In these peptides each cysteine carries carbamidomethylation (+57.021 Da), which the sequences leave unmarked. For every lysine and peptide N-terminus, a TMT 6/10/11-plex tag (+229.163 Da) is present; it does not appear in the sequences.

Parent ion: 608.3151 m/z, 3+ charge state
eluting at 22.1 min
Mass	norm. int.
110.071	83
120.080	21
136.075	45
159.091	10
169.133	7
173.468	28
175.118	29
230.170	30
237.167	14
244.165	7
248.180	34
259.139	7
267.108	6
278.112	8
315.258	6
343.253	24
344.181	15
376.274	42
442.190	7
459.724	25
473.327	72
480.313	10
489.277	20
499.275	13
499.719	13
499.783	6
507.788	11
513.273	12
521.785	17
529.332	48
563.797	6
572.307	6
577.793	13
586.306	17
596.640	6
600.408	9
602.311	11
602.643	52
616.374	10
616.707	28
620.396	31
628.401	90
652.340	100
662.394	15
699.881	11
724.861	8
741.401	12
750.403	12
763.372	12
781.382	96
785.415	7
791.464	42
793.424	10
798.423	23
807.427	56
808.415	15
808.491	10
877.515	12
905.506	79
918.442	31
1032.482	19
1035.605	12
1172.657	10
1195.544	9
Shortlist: {"LWVYNHEYNVTR": "fairly confident"}
Mods: only the fixed ones; Theoretical neutral mass: 1821.9365 Da; Share of listed intensity explained: 62%; Cleavages seen: 10 of 11; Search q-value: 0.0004; Protein match: PDZ GRASP-type domain-containing protein (CTHT_0067440, G0SGT0); Position in protein: 169-180; Protein's organism: Chaetomium thermophilum
Peak assignments:
| m/z | ion |
|---|---|
| 110.071 | imm H |
| 136.075 | imm Y |
| 159.091 | imm W |
| 175.118 | y1 |
| 230.170 | intact tag |
| 259.139 | y2-NH3 |
| 267.108 | int(HE) |
| 278.112 | int(YN) |
| 315.258 | a1 |
| 343.253 | b1 |
| 459.724 | y7++ |
| 489.277 | y4 |
| 513.273 | b6-NH3++ |
| 521.785 | b6++ |
| 529.332 | b2 |
| 577.793 | b7-NH3++ |
| 586.306 | b7++ |
| 600.408 | a3 |
| 602.311 | precursor-H2O+++ |
| 602.643 | precursor-NH3+++ |
| 628.401 | b3 |
| 652.340 | y5 |
| 724.861 | b9++ |
| 763.372 | y6-H2O |
| 781.382 | y6 |
| 791.464 | b4 |
| 877.515 | a5 |
| 905.506 | b5 |
| 918.442 | y7 |
| 1032.482 | y8 |
| 1195.544 | y9 |

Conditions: The biological source of the sample is Thermochaetoides thermophila. Recorded for this sample: strain: CGMCC 3.17990; material: mycelium; medium: CCM medium; time: 3 days growth; temperature: 30, 50 and 55 °C mixed in one TMT set; fraction: 2. Protein digestion was performed with trypsin. These are HCD spectra acquired on Q Exactive Plus.